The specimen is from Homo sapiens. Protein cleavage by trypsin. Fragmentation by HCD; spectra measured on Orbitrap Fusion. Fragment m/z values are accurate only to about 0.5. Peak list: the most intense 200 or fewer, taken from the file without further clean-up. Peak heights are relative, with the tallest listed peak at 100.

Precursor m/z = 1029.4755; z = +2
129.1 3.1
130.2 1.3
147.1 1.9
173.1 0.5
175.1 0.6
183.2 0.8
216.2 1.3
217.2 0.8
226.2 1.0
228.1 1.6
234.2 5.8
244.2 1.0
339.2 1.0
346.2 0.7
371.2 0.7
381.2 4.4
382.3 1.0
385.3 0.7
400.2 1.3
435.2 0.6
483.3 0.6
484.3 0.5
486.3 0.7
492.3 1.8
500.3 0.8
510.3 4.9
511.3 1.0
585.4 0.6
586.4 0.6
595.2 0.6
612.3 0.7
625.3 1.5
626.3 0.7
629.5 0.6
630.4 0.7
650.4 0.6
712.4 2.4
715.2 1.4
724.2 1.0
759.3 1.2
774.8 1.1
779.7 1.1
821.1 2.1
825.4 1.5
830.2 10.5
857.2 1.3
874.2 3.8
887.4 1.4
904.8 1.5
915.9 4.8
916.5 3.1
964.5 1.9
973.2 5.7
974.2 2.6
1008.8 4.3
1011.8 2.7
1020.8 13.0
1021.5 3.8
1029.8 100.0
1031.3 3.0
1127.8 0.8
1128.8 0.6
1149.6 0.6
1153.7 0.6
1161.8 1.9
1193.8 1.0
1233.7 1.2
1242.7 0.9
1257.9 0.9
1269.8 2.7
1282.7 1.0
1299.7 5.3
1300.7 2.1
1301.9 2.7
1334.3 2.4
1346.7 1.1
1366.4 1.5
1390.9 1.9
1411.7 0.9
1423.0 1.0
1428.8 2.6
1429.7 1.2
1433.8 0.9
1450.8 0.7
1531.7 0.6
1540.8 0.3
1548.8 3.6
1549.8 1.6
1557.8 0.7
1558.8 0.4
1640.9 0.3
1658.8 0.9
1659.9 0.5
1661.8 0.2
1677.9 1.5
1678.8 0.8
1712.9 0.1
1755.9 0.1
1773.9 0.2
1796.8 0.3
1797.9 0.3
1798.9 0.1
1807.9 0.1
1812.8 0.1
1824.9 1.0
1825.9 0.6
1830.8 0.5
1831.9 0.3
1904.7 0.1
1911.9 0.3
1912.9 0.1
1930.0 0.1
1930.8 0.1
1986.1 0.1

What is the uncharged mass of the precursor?
Using (m/z − 1.00728) × 2, the mass is 2056.936 Da.

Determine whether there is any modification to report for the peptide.
Nope.

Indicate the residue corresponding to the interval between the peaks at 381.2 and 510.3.
Observed 129.1, residue mass 129.0, matched to glutamate (E).

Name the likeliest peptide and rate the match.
{"LNGDTEEGFNRLSDEFSK": "99%"}

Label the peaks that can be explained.
1020.8,p-H2O(2+)
830.2,y14(2+)
234.2,y2
973.2,y17(2+)
1299.7,y11
510.3,y4
915.9,y16(2+)
381.2,y3
1548.8,b14
129.1,y1-H2O
1428.8,y12
712.4,y6
821.1,y14-H2O(2+)
1300.7,y11 isotope
964.5,y8-NH3
147.1,y1
492.3,y4-H2O
228.1,b2
1549.8,b14 isotope
1677.9,b15
625.3,y5
825.4,y7
887.4,y15(2+)
715.2,y12(2+)
216.2,y2-H2O
400.2,b4
1429.7,y12 isotope
759.3,b7
1233.7,b11
1346.7,b12
779.7,y13(2+)
511.3,y4 isotope
1824.9,b16
1282.7,y11-NH3
1242.7,y10
1433.8,b13
1658.8,y14
1411.7,y12-NH3
1678.8,b15 isotope
626.3,y5 isotope
1557.8,y13
630.4,b6
612.3,b6-H2O
650.4,y11(2+)
1531.7,b14-NH3
483.3,b5-H2O
1825.9,b16 isotope
1830.8,y16
1558.8,y13 isotope
1911.9,b17
1796.8,a16
1540.8,y13-NH3
1640.9,y14-H2O
1831.9,y16 isotope
1807.9,b16-NH3
1755.9,y15-H2O
1912.9,b17 isotope

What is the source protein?
ATP-dependent RNA helicase DDX50 (DDX50, Q9BQ39), residues 70 to 87.

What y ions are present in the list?
y1, y2, y3, y4, y5, y6, y7, y10, y11, y12, y13, y14, y15, y16 and y17.

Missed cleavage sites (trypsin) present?
Number missed: 1, directly after R11.

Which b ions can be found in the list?
b2, b4, b6, b7, b11, b12, b13, b14, b15, b16 and b17.